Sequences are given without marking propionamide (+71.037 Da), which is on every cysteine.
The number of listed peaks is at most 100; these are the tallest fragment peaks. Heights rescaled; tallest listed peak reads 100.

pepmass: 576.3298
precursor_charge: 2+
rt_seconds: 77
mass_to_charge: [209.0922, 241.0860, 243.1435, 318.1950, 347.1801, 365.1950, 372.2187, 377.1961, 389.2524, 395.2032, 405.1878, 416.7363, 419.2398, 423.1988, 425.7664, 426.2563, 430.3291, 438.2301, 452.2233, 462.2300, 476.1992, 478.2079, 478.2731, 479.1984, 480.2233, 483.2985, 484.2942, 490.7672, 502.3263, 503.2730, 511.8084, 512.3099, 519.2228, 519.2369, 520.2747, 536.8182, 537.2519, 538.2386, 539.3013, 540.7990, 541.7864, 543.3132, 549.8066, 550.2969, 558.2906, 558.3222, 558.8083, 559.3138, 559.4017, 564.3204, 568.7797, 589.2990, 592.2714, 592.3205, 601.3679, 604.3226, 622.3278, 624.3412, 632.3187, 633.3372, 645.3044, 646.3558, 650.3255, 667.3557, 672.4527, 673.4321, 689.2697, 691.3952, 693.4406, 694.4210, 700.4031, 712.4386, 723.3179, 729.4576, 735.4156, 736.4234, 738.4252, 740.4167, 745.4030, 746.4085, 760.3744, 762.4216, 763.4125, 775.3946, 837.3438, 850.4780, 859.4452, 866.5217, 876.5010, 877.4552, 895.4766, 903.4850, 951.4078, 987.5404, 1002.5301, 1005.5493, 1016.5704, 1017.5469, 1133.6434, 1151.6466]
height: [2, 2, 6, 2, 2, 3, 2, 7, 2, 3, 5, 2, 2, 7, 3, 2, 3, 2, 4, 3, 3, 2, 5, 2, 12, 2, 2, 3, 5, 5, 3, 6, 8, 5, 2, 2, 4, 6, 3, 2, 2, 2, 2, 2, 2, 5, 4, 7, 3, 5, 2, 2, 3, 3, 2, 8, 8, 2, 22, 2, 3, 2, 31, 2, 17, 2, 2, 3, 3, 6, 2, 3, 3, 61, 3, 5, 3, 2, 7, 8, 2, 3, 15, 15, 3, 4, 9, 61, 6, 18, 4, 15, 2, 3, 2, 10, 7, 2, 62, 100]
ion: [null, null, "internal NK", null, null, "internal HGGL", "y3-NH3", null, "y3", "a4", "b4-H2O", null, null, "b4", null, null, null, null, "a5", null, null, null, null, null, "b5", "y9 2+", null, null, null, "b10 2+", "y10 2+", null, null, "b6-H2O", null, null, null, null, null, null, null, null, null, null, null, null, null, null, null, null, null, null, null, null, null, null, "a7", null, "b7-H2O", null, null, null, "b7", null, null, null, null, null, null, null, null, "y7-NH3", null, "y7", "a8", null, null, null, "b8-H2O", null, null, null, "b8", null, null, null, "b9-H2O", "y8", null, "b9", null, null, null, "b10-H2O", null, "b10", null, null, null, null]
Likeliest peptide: EGVHGGLINKK
Match probability: 99%
Precursor error: -0.7 ppm; Matched intensity: 41%; Bond coverage: 9 of 10; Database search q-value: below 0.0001; Species: Homo sapiens; Precursor neutral mass: 1150.645 Da; Order not shown by the fragments: G6-L7

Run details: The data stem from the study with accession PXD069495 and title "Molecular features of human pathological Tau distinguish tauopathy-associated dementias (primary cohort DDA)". Organism: Homo sapiens. The sample: material: cerebral cortex; clinical group: chronic traumatic encephalopathy; extract: sarkosyl-insoluble fraction. Digestion enzyme: trypsin. The instrument in this experiment was timsTOF Pro.